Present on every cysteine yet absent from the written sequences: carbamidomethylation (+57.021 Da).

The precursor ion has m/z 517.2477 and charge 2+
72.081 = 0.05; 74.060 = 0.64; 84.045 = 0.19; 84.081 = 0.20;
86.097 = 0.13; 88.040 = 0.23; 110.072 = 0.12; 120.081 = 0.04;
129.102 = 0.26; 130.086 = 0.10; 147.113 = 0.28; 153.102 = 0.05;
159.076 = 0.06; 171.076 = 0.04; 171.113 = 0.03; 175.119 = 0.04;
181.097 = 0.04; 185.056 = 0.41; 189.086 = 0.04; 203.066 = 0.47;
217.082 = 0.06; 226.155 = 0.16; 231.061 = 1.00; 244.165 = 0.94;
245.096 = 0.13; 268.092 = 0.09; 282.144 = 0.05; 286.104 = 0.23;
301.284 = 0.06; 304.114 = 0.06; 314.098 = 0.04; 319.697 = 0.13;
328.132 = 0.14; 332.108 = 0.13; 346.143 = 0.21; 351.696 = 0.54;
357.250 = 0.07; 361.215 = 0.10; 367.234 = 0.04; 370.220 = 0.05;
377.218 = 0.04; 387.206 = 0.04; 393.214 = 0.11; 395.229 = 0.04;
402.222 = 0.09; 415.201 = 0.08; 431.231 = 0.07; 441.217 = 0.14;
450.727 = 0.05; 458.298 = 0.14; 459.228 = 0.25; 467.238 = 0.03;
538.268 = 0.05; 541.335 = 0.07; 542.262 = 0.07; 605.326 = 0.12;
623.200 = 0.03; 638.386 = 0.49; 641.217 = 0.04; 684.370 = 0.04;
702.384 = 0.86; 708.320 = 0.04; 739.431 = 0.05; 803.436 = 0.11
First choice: DDTPM(+15.99)TLPK
How sure: near certain, 99%
Monoisotopic mass: 1032.4798 Da
Mass error: +1.0 ppm
Bonds covered: 6 of 8
Source protein: Amyloid beta precursor like protein 1 (APLP1, P51693)
Position in protein: 517-525
Species: Homo sapiens
Measured neutral mass: 1032.481 Da
Order not shown by the fragments: P4-M5
Annotated peaks: 74.060 (imm. T); 84.081 (imm. K-NH3); 86.097 (imm. L/I); 88.040 (a1); 129.102 (y1-H2O); 130.086 (y1-NH3); 147.113 (y1); 189.086 (int. DT-CO); 203.066 (a2); 217.082 (int. DT); 226.155 (y2-H2O); 231.061 (b2); 244.165 (y2); 245.096 (int. PM(+15.99)); 304.114 (a3); 314.098 (b3-H2O); 319.697 (y6-CH4SO²⁺); 328.132 (int. TPM(+15.99)-H2O); 332.108 (b3); 346.143 (int. TPM(+15.99)); 351.696 (y6²⁺); 357.250 (y3); 370.220 (y7-CH4SO²⁺); 393.214 (y7-H2O²⁺); 402.222 (y7²⁺); 450.727 (y8-H2O²⁺); 458.298 (y4); 459.228 (int. PM(+15.99)TL); 541.335 (y5-CH4SO); 638.386 (y6-CH4SO); 684.370 (y6-H2O); 702.384 (y6); 739.431 (y7-CH4SO); 803.436 (y7)

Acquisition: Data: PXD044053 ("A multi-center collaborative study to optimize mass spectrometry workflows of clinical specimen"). Sample from Homo sapiens. The digesting enzyme was trypsin. The peptide ions were fragmented by HCD.